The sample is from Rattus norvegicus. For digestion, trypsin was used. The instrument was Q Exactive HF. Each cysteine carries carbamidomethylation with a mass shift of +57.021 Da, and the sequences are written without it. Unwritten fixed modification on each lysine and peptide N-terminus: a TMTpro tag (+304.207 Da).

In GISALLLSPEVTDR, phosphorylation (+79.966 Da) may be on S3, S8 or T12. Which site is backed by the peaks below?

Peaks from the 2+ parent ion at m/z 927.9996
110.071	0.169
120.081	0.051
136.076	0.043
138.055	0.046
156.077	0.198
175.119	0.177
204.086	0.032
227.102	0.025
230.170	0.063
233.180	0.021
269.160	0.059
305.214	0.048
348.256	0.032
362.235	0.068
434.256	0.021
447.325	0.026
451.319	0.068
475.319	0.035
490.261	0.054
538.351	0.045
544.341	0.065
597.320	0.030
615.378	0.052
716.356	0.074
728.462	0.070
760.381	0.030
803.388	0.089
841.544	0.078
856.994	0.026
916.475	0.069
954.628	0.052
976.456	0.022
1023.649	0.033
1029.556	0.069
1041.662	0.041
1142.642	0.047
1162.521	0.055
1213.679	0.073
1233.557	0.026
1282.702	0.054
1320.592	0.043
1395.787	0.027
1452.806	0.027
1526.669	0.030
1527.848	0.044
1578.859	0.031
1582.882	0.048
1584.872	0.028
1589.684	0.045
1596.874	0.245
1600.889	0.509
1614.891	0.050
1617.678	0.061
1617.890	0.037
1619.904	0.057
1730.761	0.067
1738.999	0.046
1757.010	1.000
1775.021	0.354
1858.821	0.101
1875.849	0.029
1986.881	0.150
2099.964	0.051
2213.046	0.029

With the modification at S3, the peptide reads GIS(+79.97)ALLLSPEVTDR. y(7) at 803.388, y(8) at 916.475 and y(11) at 1213.679 can be matched with the modification on S3, but not with it on S8. ion(s): y(6) at 716.356, y(7) at 803.388 and y(11) at 1213.679 | fits: S3 | does not fit: T12.

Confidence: almost certain
Ion assignments: 175.119 [y(1)], 305.214 [tag ion], 362.235 [b(1)], 447.325 [a(2)], 475.319 [b(2)], 490.261 [y(4)], 544.341 [b(3)-H3PO4], 615.378 [b(4)-H3PO4], 716.356 [y(6)], 728.462 [b(5)-H3PO4], 803.388 [y(7)], 841.544 [b(6)-H3PO4], 916.475 [y(8)], 954.628 [b(7)-H3PO4], 1029.556 [y(9)], 1041.662 [b(8)-H3PO4], 1142.642 [y(10)], 1213.679 [y(11)], 1282.702 [y(12)-H3PO4], 1395.787 [y(13)-H3PO4]